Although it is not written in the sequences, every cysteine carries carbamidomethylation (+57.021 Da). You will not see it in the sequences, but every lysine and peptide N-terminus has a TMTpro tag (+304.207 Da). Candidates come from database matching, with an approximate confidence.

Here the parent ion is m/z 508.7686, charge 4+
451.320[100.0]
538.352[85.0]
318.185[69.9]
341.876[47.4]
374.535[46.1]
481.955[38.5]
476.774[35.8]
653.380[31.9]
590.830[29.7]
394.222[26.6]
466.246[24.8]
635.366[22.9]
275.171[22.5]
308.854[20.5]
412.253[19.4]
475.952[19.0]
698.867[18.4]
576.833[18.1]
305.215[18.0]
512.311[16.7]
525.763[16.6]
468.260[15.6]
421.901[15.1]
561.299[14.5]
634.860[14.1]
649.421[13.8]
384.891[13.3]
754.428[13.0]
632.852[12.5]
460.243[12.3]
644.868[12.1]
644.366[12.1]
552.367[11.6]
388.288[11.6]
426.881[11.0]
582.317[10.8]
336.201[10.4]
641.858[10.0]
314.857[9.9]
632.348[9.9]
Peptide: RRHS(+79.97)EVETDSK 0.99
Modified residues: phosphorylation on S4 | Error: +2.8 ppm | Explained intensity: 49% | Bond coverage: 5 of 10 | Protein: Cell growth-regulating nucleolar protein (LYAR, Q9NX58) | Protein's organism: Homo sapiens
Marked peaks: cleaved tag = 305.22 | y3-H2O^2 = 318.19 | b4-H3PO4^2 = 412.25 | b7^3 = 426.88 | y1 = 451.32 | b5-H3PO4^2 = 476.77 | b5^2 = 525.76 | y2 = 538.35 | b7-H3PO4^2 = 590.83 | y3-H2O = 635.37 | y3 = 653.38 | b9-H3PO4^2 = 698.87 | y4 = 754.43

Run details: Sample source (organism): Homo sapiens. Sample conditions: strain: HEC-50B; material: cells; time: 12 days culture; extract: phosphopeptides (Fe-NTA enrichment); mixed conditions: wild type and MAPK14 knockout, 2D monolayer and 3D spheroid; fraction: 3. The enzyme used for digestion was trypsin. Acquisition details: instrument Orbitrap Exploris 480, fragmentation HCD.